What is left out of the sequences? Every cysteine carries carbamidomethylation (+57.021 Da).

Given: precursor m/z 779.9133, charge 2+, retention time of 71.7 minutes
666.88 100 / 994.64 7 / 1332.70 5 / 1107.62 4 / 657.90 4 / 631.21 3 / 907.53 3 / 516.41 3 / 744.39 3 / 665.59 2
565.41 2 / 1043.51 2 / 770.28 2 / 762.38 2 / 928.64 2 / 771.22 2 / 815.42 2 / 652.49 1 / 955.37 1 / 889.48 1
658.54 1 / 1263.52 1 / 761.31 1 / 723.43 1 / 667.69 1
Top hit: LLPQLSYLDGYDR[Label:13C(6)] (very strong)
Mods: a heavy SILAC label on R13
Explained intensity: 86%
Bond coverage: 7 of 12
Taxon: Mus musculus
Neutral mass: 1557.812 Da
Order not fixed by the main ion series: P3-Q4, G10-R13
Fragment matches:
666.88 100 <y11^2+> / 994.64 7 <y8> / 1332.70 5 <y11> / 1107.62 4 <y9> / 657.90 4 <y11-H2O^2+> / 631.21 3 <y5> / 907.53 3 <y7> / 516.41 3 <y4> / 744.39 3 <y6> / 665.59 2 <unassigned>
565.41 2 <unassigned> / 1043.51 2 <unassigned> / 770.28 2 <unassigned> / 762.38 2 <unassigned> / 928.64 2 <b8> / 771.22 2 <unassigned> / 815.42 2 <unassigned> / 652.49 1 <b6> / 955.37 1 <unassigned> / 889.48 1 <unassigned>
658.54 1 <unassigned> / 1263.52 1 <unassigned> / 761.31 1 <unassigned> / 723.43 1 <unassigned> / 667.69 1 <unassigned>

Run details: Sample from Mus musculus. The digesting enzyme was trypsin. Instrument | LTQ Orbitrap. MS2 resolution: low (0.5 m/z tolerance).